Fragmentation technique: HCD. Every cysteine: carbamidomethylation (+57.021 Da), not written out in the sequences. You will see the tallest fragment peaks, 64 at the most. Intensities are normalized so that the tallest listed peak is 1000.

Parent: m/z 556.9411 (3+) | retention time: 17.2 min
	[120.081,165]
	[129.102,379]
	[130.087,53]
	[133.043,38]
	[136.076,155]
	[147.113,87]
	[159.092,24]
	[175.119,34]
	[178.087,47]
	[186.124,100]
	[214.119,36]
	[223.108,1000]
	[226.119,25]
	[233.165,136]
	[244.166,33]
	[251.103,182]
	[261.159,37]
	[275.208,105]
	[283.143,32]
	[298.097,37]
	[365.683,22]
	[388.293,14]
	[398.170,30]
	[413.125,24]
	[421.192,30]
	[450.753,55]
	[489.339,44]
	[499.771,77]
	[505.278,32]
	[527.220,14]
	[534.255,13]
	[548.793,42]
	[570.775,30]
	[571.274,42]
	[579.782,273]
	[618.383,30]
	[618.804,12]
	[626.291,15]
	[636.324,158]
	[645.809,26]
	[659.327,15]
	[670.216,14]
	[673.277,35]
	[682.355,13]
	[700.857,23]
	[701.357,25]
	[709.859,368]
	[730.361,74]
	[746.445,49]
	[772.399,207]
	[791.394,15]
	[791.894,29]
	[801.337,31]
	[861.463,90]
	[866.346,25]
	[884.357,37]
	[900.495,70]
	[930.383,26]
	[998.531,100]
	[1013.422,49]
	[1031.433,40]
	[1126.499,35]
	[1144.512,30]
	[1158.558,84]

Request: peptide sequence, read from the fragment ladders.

Precursor m/z = 556.9411, charge = 3+, neutral mass = 1667.801 Da.

The y series goes from the C-terminus, and its starting value is water plus a proton (19.018):
y1 147.113: +128.095 = K
y2 275.208: +128.095 = K
y3 388.293: +113.085 = L/I
y4 489.339: +101.046 = T
y5 618.383: +129.044 = E
y6 746.445: +128.062 = Q
y7 861.463: +115.018 = D
y8 998.531: +137.068 = H
y9 1158.558: +160.027 = C(+57.02)
Step from the final y ion to the whole peptide (MH+): 510.25 = a stretch of undetermined residues

The b ladder begins at 1.007 (a proton) and is read from the N-terminus:
b2 251.103: +250.096 = a gap consistent with S + Y
b3 398.170: +147.067 = F

The complement of y 1158.558 lies 113.09 from b 398.170: L/I

These singly charged ions give only part of the sequence: [250.096 Da]FLCHDQETLKK. L is written for L/I.

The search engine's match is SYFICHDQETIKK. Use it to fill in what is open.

250.096 = SY (calculated 250.095)
Total: 1667.798 Da calculated, 1667.801 Da from the precursor.

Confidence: 0.99
Peak annotations: 223.108: a_2, 129.102: y_1-H2O, 709.859: y_11++, 579.782: y_9++, 251.103: b_2, 120.081: imm(F), 636.324: y_10++, 136.076: imm(Y), 233.165: int(FI-CO), 275.208: y_2, 998.531: y_8, 861.463: y_7, 147.113: y_1, 1158.558: y_9, 499.771: y_8++, 130.087: y_1-NH3, 746.445: y_6, 489.339: y_4, 571.274: y_9-NH3++, 133.043: imm(C(cam)), 298.097: int(CH), 261.159: int(FI), 421.192: int(FIC), 570.775: y_9-H2O++, 618.383: y_5, 398.170: b_3, 701.357: y_11-H2O++ iso1, 413.125: int(CHD), 700.857: y_11-H2O++, 791.394: y_12++, 388.293: y_3